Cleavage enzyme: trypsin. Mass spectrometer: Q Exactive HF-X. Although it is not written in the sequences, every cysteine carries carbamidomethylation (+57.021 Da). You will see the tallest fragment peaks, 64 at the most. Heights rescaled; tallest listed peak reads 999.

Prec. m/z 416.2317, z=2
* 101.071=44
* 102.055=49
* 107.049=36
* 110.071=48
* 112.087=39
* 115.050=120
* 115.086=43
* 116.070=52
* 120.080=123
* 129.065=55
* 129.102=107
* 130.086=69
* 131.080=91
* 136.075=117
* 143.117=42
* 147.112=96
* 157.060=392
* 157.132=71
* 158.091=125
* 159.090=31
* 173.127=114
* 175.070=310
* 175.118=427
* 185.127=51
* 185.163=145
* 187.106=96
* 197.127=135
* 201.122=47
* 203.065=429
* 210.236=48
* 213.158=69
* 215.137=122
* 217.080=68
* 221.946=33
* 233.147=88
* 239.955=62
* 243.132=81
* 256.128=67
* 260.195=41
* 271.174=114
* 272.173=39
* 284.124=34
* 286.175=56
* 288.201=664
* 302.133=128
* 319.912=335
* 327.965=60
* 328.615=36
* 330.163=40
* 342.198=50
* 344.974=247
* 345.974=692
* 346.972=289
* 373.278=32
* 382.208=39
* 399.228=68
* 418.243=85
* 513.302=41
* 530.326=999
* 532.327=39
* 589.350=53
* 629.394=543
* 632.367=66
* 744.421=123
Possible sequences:
#1 SDVLEIR (prob. 95%)
Mods: none
Elemental formula: C35H62N10O13
Calculated monoisotopic mass: 830.4498 Da
Matched intensity: 50%
Neutral mass: 830.449 Da
Fragment matches:
| m/z | ion |
|---|---|
| 102.055 | E immonium |
| 112.087 | R-NH3 immonium |
| 158.091 | y1-NH3 |
| 175.070 | a2 |
| 175.118 | y1 |
| 185.163 | int VL-CO |
| 203.065 | b2 |
| 213.158 | int VL |
| 215.137 | int LE-CO |
| 243.132 | int LE |
| 271.174 | y2-NH3 |
| 284.124 | b3-H2O |
| 288.201 | y2 |
| 302.133 | b3 |
| 342.198 | int VLE |
| 399.228 | y3-H2O |
| 513.302 | y4-NH3 |
| 530.326 | y4 |
| 629.394 | y5 |
| 744.421 | y6 |